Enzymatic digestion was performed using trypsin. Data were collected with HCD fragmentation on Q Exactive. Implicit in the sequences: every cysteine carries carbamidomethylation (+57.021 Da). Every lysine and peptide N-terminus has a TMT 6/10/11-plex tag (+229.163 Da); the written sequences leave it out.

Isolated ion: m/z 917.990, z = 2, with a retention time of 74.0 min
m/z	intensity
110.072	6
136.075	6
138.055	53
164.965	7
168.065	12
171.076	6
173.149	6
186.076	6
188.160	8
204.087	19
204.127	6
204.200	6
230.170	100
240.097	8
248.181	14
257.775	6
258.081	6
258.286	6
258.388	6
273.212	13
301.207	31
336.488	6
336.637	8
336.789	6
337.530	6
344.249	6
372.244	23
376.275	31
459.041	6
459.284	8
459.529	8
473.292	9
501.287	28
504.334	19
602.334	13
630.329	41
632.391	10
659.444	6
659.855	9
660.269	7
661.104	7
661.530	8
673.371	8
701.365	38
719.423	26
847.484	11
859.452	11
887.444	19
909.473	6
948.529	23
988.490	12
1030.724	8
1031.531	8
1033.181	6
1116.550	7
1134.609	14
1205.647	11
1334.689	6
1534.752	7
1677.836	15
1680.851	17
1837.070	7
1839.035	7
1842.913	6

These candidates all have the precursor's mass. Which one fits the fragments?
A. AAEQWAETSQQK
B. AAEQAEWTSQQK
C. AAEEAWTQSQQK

C.

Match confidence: 0.99
Labelled peaks: 230.17 -> tag ion; 273.21 -> a1; 301.21 -> b1; 344.25 -> a2; 372.24 -> b2; 376.28 -> y1; 473.29 -> a3; 501.29 -> b3; 504.33 -> y2; 602.33 -> a4; 630.33 -> b4; 632.39 -> y3; 673.37 -> a5; 701.37 -> b5; 719.42 -> y4; 847.48 -> y5; 859.45 -> a6; 887.44 -> b6; 909.47 -> prec-NH3^2; 948.53 -> y6; 988.49 -> b7; 1116.55 -> b8; 1134.61 -> y7; 1205.65 -> y8; 1334.69 -> y9